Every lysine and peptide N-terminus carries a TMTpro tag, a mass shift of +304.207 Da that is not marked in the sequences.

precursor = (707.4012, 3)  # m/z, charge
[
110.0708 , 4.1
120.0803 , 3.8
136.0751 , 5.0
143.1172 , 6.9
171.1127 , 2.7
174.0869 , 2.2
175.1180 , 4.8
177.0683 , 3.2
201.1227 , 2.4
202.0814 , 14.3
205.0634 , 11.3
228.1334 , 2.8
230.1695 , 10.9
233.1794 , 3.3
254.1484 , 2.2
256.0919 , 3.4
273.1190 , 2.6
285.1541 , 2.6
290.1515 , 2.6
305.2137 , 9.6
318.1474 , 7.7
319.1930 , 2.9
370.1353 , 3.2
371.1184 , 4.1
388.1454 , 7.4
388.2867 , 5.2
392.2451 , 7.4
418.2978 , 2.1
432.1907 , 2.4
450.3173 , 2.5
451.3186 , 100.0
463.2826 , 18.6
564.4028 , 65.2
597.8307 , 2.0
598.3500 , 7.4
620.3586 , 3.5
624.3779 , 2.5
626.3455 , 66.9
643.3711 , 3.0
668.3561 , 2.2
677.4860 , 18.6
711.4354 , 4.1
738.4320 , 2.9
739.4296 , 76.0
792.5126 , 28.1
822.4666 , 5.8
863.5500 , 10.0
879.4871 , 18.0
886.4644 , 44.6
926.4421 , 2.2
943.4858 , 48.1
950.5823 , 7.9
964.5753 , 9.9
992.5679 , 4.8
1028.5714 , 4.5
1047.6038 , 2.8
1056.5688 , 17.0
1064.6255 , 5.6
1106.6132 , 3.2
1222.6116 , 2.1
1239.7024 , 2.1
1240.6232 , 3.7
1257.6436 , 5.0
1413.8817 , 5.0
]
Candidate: SAYLM[Oxidation]GLNSADLLK (0.99)
Formula: C82[13C]14H160N18[15N]4O28S; Calculated mass: 2119.1844 Da; Bonds covered: 13 of 13; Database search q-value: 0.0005; Neutral mass: 2119.182 Da
Assignments: 451.32 y1, 564.40 y2, 677.49 y3, 792.51 y4, 863.55 y5, 950.58 y6, 1064.63 y7, 392.25 b1, 463.28 b2, 626.35 b3, 739.43 b4, 886.46 b5, 943.49 b6, 1056.57 b7, 1257.64 b9, 1047.60 y7-NH3, 822.47 b5-CH4SO, 879.49 b6-CH4SO, 992.57 b7-CH4SO, 1106.61 b8-CH4SO, 1240.62 b9-NH3, 598.35 a3, 711.44 a4, 1028.57 a7, 143.12 GL-CO internal, 171.11 GL internal, 174.09 NS-CO internal, 177.07 M[Oxidation]G-CO internal, 202.08 NS internal, 205.06 M[Oxidation]G internal, 228.13 LN internal, 273.12 NSA internal, 285.15 GLN internal, 318.15 LM[Oxidation]G internal, 388.15 NSAD internal, 432.19 M[Oxidation]GLN internal, 136.08 imm. Y, 305.21 intact tag

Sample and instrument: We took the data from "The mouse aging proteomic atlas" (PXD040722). The analysed material came from Mus musculus. Conditions of this sample: strain: C57BL/6J; genotype: wild type; mixed in run: ages 6, 15, 24 and 30 months. Peptides were generated by digestion with trypsin. Note that the instrument was Orbitrap Fusion Lumos.